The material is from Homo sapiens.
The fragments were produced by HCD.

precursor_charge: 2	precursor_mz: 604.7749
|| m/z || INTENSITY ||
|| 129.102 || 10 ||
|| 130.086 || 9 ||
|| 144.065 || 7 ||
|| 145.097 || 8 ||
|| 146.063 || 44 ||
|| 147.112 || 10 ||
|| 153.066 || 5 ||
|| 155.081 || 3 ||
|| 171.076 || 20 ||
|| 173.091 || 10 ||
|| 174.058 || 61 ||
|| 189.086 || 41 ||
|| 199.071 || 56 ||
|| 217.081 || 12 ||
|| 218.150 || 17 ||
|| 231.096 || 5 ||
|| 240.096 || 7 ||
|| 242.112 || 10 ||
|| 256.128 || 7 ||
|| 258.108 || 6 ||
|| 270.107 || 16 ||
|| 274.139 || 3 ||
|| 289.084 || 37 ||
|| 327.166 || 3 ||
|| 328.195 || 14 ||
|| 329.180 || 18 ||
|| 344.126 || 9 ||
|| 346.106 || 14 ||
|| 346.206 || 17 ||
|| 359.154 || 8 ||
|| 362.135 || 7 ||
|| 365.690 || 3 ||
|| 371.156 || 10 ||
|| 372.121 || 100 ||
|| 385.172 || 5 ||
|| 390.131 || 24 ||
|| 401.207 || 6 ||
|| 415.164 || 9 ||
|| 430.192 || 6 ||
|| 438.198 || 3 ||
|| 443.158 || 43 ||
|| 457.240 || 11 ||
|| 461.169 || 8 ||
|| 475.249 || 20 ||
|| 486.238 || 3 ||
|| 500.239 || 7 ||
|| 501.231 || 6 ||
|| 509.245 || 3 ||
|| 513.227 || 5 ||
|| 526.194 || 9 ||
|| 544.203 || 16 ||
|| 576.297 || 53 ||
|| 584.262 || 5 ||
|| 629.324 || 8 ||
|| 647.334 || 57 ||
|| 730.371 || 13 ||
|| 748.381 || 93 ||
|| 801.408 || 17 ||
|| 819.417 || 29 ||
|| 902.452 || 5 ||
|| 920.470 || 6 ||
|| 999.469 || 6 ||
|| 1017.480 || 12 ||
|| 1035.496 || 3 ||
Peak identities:
147.112,y(1) +K
218.150,y(2) +A
346.206,y(3) +Q
475.249,y(4) +E
576.297,y(5) +T
647.334,y(6) +A
748.381,y(7) +T
819.417,y(8) +A
920.470,y(9) +T
1035.496,y(10) +D
174.058,b(1) +(ac)-M
289.084,b(2) +D
390.131,b(3) +T
461.169,b(4) +A
129.102,y(1)-18
130.086,y(1)-17
328.195,y(3)-18
329.180,y(3)-17
457.240,y(4)-18
629.324,y(6)-18
730.371,y(7)-18
365.690,y(7)-18^2
801.408,y(8)-18
401.207,y(8)-18^2
902.452,y(9)-18
1017.480,y(10)-18
509.245,y(10)-18^2
372.121,b(3)-18
443.158,b(4)-18
544.203,b(5)-18
146.063,a(1)
362.135,a(3)
145.097,int. TA-28
155.081,int. TA-18
173.091,int. TA
189.086,int. DT-28
199.071,int. DT-18
217.081,int. DT
231.096,int. TE
240.096,int. EQ-18
256.128,int. TAT-18
258.108,int. EQ
274.139,int. TAT
359.154,int. TEQ
430.192,int. ATEQ
ID: (ac)-MDTATATEQAK 99%
Modified residues: acetylation on the N-terminus; Elemental formula: C48H81N13O21S; Calculated monoisotopic mass: 1207.5391 Da; Mass error: -3.2 ppm; From protein: Negative elongation factor E (NELFE, P18615); Protein positions: 56-66; Organism: Homo sapiens; Order not fixed by the main ion series: none